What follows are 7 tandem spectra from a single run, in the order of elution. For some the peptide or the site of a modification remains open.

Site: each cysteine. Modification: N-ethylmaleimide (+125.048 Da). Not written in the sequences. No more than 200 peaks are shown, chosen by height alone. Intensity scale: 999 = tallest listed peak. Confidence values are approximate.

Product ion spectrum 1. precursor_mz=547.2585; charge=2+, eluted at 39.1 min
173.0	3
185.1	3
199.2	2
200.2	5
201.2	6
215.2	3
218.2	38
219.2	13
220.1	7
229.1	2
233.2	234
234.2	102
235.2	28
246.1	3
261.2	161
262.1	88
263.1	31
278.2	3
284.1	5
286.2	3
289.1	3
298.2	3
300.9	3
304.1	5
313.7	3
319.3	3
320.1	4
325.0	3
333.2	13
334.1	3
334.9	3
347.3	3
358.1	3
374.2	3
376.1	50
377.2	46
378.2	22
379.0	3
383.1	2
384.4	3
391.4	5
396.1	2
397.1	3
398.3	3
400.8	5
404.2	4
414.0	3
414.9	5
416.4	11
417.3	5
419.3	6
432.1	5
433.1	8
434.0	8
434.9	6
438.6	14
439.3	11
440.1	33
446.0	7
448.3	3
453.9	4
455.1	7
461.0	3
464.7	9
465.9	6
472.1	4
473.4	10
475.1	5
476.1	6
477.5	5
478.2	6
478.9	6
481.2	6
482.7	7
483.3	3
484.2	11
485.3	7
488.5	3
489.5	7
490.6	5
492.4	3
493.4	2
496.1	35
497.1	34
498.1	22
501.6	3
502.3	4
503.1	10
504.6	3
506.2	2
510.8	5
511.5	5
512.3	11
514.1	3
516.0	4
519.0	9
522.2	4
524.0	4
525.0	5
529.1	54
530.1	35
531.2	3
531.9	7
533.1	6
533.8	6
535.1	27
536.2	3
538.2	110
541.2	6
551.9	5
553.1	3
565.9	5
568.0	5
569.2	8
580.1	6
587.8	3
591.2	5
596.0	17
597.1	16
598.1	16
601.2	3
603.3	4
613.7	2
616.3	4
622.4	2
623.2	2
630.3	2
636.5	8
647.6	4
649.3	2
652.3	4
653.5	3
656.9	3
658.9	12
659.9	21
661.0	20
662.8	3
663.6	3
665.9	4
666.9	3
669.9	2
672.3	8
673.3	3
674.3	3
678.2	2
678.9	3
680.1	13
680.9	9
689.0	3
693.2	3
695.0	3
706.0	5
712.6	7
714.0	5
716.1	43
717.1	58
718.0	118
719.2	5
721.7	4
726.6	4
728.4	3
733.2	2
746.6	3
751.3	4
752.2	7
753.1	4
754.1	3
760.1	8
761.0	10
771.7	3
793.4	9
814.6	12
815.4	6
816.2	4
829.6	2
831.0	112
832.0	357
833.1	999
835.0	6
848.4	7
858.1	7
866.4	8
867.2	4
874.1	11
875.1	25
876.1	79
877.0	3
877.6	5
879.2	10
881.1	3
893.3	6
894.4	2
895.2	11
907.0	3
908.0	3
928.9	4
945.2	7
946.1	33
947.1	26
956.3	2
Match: FLDGYYDAK isolated at M+2 [99%]
Elemental formula: C52H70N10O16; Explained intensity: 20%; Backbone bonds with an ion: 4 of 8; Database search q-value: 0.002
Interpreted peaks: a2 (233.2), b2 (261.2), y7 (831.0), p-17(2+) (538.2), b3 (376.1), y6 (716.1), y2 (218.2), y4 (496.1)

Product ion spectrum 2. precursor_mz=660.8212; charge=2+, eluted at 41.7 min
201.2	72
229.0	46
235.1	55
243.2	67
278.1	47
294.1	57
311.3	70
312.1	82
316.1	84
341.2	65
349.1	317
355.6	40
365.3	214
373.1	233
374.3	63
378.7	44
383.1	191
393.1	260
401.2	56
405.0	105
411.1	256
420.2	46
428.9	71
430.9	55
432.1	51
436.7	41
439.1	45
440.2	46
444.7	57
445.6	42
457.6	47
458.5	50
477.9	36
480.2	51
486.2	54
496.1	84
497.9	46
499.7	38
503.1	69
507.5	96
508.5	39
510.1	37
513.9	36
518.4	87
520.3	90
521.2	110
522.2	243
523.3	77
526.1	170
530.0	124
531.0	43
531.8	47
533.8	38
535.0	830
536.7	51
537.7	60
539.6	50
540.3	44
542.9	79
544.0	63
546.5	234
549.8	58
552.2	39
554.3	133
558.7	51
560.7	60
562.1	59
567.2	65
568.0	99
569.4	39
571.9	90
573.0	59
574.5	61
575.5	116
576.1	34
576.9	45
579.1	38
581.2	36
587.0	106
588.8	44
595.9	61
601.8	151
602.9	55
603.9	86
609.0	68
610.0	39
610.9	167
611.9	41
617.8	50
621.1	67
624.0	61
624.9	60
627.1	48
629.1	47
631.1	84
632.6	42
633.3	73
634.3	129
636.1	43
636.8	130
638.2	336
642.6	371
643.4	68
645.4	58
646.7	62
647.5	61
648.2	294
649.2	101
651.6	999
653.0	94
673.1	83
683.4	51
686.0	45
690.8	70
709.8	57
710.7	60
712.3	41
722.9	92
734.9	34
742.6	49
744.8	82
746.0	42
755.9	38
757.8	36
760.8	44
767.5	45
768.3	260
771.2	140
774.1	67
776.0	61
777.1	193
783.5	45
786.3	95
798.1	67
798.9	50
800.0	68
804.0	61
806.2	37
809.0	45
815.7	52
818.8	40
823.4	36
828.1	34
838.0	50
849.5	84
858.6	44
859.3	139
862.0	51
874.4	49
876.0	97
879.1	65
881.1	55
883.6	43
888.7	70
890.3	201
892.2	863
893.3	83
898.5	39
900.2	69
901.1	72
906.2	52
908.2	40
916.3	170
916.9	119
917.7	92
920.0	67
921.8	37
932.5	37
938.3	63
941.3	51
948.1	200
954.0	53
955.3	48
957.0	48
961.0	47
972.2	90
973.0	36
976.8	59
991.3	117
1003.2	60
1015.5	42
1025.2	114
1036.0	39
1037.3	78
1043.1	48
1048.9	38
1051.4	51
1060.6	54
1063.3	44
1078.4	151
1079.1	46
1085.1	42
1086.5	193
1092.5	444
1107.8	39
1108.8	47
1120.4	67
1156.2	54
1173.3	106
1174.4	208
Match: EVTVDEIN(deam)AAMK [95%]
Elemental formula: C55H93N13O22S; Explained intensity: 30%; Backbone bonds with an ion: 10 of 11; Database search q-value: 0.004
Interpreted peaks: p-18(2+) (651.6), y8 (892.2), y5 (535.0), y10 (1092.5), y3 (349.1), y6 (648.2), b7-18 (768.3), b4-18 (411.1), b11 (1174.4), y7 (777.1), b5-18 (526.1), y9 (991.3), y6 13C (649.2), b7 (786.3), b9 (972.2), y9(2+) (496.1), b6 (673.1), y8 13C (893.3), b3-18 (312.1), y2 (278.1), b2 (229.0), y4 (420.2)

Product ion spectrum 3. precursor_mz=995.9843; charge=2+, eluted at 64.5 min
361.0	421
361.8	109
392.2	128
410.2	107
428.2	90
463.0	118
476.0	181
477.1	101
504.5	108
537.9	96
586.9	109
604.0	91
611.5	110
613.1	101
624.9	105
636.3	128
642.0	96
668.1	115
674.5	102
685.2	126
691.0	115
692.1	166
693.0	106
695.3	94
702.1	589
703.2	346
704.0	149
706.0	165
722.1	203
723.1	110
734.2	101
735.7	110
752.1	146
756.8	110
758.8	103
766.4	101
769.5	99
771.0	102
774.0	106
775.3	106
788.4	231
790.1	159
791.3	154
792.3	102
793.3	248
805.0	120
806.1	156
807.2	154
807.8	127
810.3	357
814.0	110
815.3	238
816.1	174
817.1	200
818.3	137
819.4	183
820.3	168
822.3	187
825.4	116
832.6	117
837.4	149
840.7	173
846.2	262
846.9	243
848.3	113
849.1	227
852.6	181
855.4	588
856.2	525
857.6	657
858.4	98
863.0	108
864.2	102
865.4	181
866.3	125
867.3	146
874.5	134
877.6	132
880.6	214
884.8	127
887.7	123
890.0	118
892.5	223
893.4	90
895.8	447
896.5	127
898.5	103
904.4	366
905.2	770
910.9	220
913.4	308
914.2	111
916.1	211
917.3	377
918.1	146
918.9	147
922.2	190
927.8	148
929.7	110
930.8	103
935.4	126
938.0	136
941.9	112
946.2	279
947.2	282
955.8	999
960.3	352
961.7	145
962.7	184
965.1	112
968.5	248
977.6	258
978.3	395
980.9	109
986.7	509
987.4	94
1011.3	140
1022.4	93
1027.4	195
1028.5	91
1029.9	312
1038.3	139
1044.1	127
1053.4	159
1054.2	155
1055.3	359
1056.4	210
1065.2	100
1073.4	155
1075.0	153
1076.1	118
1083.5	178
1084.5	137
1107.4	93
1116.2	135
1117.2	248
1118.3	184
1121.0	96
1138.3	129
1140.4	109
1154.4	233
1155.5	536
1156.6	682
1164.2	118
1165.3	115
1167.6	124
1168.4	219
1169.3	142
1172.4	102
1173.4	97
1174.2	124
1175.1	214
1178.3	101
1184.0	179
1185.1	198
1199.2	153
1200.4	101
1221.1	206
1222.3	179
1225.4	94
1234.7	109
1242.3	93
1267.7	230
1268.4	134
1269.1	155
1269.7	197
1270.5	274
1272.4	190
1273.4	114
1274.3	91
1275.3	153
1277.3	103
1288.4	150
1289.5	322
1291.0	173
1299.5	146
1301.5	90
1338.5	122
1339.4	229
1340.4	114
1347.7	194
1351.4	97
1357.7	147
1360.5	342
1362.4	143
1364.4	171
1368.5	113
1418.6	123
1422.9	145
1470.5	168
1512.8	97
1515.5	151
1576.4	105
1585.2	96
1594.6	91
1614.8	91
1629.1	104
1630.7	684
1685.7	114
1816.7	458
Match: FEEGSTAITHVDLIDGER isolated at M+2 [55%]; alternatively none of these [45%]
Interpreted peaks: y6 (702.1), y3 (361.0), y6 13C (703.2), y11 (1267.7), y9 (1053.4), b10 (1073.4), b4 (463.0), b16 (1685.7), y3 13C (361.8)

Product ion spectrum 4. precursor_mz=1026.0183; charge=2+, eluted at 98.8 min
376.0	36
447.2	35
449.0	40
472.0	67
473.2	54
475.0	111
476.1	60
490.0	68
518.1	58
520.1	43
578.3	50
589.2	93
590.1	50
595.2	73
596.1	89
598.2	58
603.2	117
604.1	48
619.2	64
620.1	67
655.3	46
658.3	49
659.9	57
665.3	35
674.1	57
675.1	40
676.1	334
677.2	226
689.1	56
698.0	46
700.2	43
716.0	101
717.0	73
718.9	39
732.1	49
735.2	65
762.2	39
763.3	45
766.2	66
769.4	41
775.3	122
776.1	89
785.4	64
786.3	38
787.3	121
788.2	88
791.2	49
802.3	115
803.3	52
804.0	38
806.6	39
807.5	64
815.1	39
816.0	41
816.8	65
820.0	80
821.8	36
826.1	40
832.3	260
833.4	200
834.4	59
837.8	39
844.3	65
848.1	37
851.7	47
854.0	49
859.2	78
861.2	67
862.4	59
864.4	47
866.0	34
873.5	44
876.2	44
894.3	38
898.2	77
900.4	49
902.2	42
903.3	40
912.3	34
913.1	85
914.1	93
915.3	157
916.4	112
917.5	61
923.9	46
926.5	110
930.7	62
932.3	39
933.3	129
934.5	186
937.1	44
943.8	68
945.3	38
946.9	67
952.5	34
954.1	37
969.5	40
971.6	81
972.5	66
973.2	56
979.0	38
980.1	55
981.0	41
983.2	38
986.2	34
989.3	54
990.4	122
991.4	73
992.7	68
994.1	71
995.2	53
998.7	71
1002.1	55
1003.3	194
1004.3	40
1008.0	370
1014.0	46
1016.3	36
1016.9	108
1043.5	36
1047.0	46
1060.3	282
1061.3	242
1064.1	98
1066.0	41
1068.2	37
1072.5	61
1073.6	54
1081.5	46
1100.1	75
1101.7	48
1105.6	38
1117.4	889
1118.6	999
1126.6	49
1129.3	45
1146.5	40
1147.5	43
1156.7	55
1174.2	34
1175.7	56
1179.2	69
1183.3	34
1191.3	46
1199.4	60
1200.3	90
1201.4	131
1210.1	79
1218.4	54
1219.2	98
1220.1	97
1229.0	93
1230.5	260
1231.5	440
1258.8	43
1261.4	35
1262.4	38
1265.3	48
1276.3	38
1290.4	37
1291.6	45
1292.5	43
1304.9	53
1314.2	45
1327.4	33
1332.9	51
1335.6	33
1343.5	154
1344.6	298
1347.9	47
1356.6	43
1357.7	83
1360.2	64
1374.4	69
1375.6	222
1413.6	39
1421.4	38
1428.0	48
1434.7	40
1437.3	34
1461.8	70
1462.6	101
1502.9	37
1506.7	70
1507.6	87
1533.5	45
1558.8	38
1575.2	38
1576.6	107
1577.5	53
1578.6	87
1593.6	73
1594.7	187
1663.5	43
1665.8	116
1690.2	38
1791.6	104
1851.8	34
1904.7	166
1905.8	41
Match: AQSVASYLLGCGVSNSQIK isolated at M+1 [85%]; alternatively AQSVASYLLGCGVSN(deam)SQIK [10%]
A deamidated peptide is hard to tell from a heavier isotope of the unmodified one.
Elemental formula: C88H144N24O30S; Explained intensity: 22%; Backbone bonds with an ion: 11 of 18; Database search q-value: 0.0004
Interpreted peaks for the leading candidate: y10 (1117.4), y6 (676.1), y9 (1060.3), y8 (832.3), y11 (1230.5), b9-18 (915.3), y12 (1343.5), b11-17 (1201.4), b9 (933.3), y7 (775.3), b10 (990.4), b8-18 (802.3), y4 (475.0), y14-17 (1576.6), y5 (589.2), b10 13C (991.4), y14 (1593.6), y13 (1506.7), b7-18 (689.1), b11 (1218.4), y14-17 13C (1577.5), b13-18 (1356.6)

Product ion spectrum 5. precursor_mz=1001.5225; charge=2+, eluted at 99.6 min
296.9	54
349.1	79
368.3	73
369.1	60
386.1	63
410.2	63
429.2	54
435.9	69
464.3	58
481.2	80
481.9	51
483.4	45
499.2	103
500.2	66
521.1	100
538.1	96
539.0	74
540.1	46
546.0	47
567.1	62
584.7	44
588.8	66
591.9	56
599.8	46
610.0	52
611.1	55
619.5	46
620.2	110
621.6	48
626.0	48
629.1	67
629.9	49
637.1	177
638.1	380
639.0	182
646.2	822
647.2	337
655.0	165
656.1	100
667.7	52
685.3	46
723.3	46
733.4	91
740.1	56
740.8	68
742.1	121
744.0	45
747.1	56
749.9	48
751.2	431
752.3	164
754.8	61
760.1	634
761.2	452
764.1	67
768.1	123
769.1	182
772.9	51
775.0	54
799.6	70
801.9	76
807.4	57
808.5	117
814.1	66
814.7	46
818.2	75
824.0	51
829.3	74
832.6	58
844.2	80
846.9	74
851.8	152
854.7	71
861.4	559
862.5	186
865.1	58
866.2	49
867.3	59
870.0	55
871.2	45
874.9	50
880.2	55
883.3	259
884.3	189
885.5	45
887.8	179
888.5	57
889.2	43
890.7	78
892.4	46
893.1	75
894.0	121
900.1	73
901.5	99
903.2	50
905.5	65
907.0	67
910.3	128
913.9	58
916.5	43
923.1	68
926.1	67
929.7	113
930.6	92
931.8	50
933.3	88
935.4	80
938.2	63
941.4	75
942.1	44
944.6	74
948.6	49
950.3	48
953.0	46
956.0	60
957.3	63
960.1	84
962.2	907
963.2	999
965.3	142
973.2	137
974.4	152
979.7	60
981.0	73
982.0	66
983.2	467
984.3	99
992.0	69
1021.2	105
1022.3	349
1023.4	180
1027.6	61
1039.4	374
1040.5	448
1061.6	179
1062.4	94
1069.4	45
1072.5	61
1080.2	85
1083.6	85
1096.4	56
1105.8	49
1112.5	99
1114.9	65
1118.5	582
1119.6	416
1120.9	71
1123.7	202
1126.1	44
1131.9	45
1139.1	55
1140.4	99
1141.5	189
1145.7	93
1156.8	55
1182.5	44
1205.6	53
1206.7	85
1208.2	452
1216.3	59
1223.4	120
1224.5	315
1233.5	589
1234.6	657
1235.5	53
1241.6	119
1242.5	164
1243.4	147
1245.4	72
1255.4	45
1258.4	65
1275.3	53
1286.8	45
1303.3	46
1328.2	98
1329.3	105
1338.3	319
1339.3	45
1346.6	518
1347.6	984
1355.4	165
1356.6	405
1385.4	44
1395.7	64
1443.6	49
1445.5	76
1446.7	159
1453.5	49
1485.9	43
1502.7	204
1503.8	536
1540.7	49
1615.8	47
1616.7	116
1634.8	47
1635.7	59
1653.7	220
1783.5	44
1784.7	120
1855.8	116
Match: EANALGVLDGVTTNPSLMAK isolated at M+1 [55%]; alternatively EAN(deam)ALGVLDGVTTNPSLMAK [30%]; alternatively EANALGVLDGVTTN(deam)PSLMAK [10%]
A deamidated peptide is hard to tell from a heavier isotope of the unmodified one.
Interpreted peaks for the leading candidate: y9 (962.2), y6 (646.2), y7 (760.1), y12 (1233.5), y11 (1118.5), y8 (861.4), y13 (1346.6), b8-17 (751.2), y11 13C (1119.6), b11 (1039.4), y6 13C (647.2), b13-17 (1224.5), b9 (883.3), y15 (1502.7), b9 13C (884.3), y8 13C (862.5), y10 (1061.6), b8-17 13C (752.3), b13-18 (1223.4), b13 (1241.6), y16(2+) (808.5), b5 (499.2), a12 (1112.5), b12 (1140.4), b6-18 (538.1), y10 13C (1062.4), b5-18 (481.2), y3 (349.1), y14 (1445.5), b4 (386.1), b17-17 (1635.7), b3-18 (296.9), y16 (1615.8), b17-18 (1634.8)

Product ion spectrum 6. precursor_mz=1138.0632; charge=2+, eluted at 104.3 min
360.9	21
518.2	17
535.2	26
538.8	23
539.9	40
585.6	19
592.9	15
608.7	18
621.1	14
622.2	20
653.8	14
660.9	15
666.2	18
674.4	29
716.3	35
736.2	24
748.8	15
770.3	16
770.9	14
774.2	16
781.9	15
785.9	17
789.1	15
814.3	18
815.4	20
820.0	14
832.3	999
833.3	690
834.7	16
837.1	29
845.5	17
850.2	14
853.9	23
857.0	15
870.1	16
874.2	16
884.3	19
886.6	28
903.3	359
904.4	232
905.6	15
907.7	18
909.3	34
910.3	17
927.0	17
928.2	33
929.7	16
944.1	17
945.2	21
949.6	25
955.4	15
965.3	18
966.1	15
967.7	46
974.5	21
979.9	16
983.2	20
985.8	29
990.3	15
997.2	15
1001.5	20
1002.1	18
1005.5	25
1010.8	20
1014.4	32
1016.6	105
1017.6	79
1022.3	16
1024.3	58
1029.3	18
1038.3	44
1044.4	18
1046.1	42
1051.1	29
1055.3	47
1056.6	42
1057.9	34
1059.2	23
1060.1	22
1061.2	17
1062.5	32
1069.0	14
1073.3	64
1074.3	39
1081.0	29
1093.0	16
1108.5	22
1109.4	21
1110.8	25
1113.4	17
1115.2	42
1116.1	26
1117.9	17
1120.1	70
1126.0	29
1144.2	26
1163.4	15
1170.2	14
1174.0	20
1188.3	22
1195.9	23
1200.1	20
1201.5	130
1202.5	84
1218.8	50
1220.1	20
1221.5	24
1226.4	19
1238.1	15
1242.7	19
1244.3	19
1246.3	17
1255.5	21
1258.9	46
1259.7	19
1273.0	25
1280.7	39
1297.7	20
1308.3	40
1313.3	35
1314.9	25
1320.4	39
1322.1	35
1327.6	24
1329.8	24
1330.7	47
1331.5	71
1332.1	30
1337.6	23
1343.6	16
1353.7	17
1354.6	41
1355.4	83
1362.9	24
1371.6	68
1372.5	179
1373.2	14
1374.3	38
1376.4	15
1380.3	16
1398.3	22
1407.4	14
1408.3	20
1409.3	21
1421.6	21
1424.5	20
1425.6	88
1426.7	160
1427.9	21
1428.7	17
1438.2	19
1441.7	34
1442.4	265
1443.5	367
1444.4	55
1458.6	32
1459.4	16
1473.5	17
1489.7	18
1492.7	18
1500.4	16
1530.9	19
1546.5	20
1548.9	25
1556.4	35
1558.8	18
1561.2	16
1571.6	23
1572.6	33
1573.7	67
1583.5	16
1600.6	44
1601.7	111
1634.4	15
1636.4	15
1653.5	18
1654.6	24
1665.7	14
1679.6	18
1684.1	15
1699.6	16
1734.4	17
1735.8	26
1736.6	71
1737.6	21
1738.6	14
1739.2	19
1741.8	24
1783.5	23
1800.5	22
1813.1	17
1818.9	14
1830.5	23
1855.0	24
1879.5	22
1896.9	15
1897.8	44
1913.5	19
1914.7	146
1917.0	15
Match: YFEVYN(deam)QEGQLAPNFISVR [55%]; alternatively YFEVYNQEGQLAPNFISVR isolated at M+1 [30%]; alternatively none of these [15%]
A deamidated peptide is hard to tell from a heavier isotope of the unmodified one.
Interpreted peaks for the leading candidate: y7 (832.3), y7 13C (833.3), b12 (1443.5), y8 (903.3), y8 13C (904.4), b11 (1372.5), b16 (1914.7), y11 (1201.5), y9 (1016.6), b12-18 (1425.6), y11 13C (1202.5), b11-17 (1355.4), y9 13C (1017.6), y14 (1573.7), b12 13C (1444.4), b7-17 (928.2), y13 (1458.6), b14 (1654.6), b7 (945.2), y13 13C (1459.4)

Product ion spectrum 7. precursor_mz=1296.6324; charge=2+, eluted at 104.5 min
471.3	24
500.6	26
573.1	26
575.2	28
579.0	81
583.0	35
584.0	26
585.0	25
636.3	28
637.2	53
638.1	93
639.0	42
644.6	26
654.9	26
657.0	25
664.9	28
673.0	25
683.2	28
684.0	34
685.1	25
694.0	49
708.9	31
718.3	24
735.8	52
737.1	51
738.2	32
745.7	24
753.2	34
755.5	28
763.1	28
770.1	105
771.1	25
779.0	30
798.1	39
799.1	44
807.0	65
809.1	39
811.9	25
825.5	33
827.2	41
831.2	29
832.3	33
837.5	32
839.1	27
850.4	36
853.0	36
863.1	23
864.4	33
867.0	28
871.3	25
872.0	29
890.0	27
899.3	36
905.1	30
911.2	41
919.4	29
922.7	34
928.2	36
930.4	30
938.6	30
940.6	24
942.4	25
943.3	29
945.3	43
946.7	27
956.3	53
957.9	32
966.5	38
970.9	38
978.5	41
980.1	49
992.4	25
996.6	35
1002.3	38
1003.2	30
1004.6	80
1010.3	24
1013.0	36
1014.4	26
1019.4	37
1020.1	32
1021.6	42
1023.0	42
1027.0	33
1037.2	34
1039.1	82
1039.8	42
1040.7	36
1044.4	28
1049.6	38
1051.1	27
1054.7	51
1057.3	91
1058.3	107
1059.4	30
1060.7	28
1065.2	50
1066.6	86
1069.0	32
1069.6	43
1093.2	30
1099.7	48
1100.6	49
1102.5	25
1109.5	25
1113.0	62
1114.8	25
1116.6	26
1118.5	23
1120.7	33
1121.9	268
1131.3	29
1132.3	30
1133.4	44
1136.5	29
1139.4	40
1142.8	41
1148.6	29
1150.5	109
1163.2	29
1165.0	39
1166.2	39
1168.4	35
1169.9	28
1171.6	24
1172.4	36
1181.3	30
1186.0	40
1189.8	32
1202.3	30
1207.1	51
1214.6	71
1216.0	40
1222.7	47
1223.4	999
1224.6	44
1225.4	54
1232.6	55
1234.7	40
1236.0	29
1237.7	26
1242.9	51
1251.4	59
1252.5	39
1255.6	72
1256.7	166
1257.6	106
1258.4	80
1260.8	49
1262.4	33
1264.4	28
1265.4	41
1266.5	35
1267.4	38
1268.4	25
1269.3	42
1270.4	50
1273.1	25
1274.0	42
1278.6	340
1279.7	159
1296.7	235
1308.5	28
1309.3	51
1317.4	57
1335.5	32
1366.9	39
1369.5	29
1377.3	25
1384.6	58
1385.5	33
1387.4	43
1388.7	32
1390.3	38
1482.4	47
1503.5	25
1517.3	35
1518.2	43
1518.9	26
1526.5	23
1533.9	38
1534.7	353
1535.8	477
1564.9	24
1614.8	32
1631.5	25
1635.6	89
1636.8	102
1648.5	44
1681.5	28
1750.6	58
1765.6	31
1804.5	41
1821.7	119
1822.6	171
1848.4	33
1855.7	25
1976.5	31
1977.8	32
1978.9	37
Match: LIEVEWGETPENESGGQYLAELK isolated at M+1 [45%]; alternatively none of these [55%]
Interpreted peaks: y14 (1534.7), y17 (1821.7), b6 (770.1), b9 (1057.3), y15 (1635.6), b9-18 (1039.1), y18(2+) (1004.6), b8 (956.3), b11-18 (1265.4), b7 (827.2), y9 (978.5), b11-18 13C (1266.5), y7 (864.4), y12 (1308.5), b6 13C (771.1), b17 (1855.7), b13 (1526.5)

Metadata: The enzyme used for digestion was trypsin. Instrument and fragmentation method: Orbitrap Fusion Lumos, CID. Fragment m/z values are accurate only to about 0.5.